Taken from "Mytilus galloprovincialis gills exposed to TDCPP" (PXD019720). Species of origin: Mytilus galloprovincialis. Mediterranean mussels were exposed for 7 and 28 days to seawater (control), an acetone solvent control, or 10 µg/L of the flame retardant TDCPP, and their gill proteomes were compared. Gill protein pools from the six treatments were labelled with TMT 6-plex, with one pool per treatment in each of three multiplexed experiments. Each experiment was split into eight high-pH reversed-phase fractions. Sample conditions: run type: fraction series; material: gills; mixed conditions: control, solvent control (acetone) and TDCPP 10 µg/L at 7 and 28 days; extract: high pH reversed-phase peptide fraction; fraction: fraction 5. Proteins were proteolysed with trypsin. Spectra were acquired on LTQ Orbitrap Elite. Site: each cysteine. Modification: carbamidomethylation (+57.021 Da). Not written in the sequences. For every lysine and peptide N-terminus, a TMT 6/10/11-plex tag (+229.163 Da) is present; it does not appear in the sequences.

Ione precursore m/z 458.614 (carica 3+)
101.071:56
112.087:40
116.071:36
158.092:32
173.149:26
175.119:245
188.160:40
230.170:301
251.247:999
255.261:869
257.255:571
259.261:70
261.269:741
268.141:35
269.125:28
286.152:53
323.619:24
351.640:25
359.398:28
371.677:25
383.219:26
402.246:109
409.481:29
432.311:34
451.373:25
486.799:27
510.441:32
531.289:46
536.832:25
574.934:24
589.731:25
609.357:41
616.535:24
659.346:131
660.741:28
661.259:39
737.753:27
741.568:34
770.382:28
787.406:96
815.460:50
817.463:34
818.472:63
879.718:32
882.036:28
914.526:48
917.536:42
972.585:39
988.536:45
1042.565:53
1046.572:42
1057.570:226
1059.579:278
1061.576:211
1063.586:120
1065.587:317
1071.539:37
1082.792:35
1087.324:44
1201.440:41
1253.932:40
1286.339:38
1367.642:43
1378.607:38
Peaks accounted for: immonium Q = 101.07 | immonium R-NH3 = 112.09 | y1-NH3 = 158.09 | y1 = 175.12 | tag ion = 230.17 | y2-NH3 = 286.15 | y3 = 402.25 | b4++ = 486.80 | y4 = 531.29 | y5 = 659.35 | y6-NH3 = 770.38 | y6 = 787.41 | b4 = 972.59
Top hit: KQQEVQR [strong]
Formula: C53[13C]8H106N16[15N]2O17
Calculated monoisotopic mass: 1372.8192 Da
Explained intensity: 17%
Backbone bonds with an ion: 5 of 6
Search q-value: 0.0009
Protein: Uncharacterized protein (MGAL_10B092277A, A0A8B6DA98)